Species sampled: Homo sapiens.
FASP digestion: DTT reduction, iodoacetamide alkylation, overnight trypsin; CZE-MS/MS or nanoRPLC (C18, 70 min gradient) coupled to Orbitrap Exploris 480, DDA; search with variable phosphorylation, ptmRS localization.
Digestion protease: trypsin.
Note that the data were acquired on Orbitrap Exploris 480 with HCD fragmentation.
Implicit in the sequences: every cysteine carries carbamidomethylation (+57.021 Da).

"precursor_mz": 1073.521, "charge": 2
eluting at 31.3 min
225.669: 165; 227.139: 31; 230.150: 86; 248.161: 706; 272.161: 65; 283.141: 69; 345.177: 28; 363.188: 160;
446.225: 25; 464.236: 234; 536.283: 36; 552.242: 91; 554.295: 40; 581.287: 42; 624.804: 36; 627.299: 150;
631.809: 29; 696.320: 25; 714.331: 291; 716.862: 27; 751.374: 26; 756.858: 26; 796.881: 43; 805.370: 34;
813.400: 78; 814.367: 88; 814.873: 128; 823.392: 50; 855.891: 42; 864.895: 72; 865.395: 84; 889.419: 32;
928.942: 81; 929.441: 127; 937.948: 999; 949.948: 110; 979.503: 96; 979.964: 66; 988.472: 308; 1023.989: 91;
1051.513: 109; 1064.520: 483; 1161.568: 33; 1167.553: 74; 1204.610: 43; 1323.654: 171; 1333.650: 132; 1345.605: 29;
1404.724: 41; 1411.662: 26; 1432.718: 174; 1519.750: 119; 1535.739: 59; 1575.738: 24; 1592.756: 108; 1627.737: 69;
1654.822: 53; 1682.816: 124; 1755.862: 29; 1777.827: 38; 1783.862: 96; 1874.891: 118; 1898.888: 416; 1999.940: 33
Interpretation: VATPGQGPDRPQEVSYTDTK, probability 0.99
Modified residues: none
Chemical formula: C91H144N26O34
Backbone bonds with an ion: 16 of 19
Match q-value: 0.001
Taxon: Homo sapiens
Termini: one end was not made by the enzyme
Matched peaks:
ion	m/z
y(2)-18	230.150
y(2)	248.161
b(3)	272.161
internal PGQ	283.141
y(3)-18	345.177
y(3)	363.188
y(4)-18	446.225
y(4)	464.236
b(6)-18	536.283
internal PGQGPD	552.242
b(6)	554.295
y(5)	627.299
y(6)-18	696.320
y(6)	714.331
b(14)^2	716.862
b(15)-18^2	751.374
y(14)^2	796.881
y(7)	813.400
b(9)	823.392
y(16)^2	889.419
y(17)-18^2	928.942
y(17)-17^2	929.441
y(17)^2	937.948
b(18)^2	949.948
b(10)	979.503
y(18)-17^2	979.964
y(18)^2	988.472
y(19)^2	1023.989
precursor-18^2	1064.520
y(10)	1167.553
b(12)	1204.610
y(11)	1323.654
b(13)	1333.650
a(14)	1404.724
b(14)	1432.718
b(15)	1519.750
y(13)	1535.739
y(14)-17	1575.738
y(14)	1592.756
a(16)	1654.822
b(16)	1682.816
a(17)	1755.862
y(16)	1777.827
b(17)	1783.862
y(17)	1874.891
b(18)	1898.888
b(19)	1999.940